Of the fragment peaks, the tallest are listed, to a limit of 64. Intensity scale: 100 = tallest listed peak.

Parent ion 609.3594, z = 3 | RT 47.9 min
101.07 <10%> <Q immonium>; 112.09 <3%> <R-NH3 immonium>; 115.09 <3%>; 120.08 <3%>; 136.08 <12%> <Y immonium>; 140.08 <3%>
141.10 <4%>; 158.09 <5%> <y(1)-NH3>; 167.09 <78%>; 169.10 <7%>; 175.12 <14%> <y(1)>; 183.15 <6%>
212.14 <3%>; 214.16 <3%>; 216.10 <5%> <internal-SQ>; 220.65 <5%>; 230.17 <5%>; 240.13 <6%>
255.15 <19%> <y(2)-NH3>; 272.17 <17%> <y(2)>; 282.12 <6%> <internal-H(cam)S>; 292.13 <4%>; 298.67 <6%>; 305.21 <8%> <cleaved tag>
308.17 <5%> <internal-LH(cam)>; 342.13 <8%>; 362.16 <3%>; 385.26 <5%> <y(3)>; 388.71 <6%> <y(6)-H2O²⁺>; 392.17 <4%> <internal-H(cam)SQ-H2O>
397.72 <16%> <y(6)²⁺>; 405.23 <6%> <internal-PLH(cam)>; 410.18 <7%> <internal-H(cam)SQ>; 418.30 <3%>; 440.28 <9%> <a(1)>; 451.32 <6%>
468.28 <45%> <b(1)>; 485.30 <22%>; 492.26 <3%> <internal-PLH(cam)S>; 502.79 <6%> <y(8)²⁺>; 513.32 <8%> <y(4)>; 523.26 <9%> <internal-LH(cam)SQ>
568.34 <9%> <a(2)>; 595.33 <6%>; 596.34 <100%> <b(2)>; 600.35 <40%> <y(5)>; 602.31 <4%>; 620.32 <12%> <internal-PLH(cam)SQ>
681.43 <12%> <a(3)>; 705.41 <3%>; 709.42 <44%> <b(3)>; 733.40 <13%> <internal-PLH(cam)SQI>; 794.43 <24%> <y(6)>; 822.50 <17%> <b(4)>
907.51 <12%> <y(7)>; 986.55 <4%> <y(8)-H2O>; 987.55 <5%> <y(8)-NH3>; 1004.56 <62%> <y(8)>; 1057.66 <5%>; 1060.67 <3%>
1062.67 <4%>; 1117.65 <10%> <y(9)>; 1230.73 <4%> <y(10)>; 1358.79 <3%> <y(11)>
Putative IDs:
1. (tmtpro)-YQILPLH(cam)SQIPR (confidence 90%)
PTMs: a TMTpro tag on the N-terminus and carbamidomethylation on H7 | Formula: C78[13C]7H137N21[15N]2O21 | Intensity explained: 75% | Protein's organism: Homo sapiens | Observed mass: 1825.056 Da

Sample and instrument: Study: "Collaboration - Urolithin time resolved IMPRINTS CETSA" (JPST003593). Sampled organism(s): Homo sapiens. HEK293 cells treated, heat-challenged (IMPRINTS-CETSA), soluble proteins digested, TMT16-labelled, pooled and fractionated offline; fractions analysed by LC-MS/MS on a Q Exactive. Experimental condition: strain: HEK293; material: cells; fraction: 18. Digestion: trypsin. MS/MS on Q Exactive, fragmentation by HCD.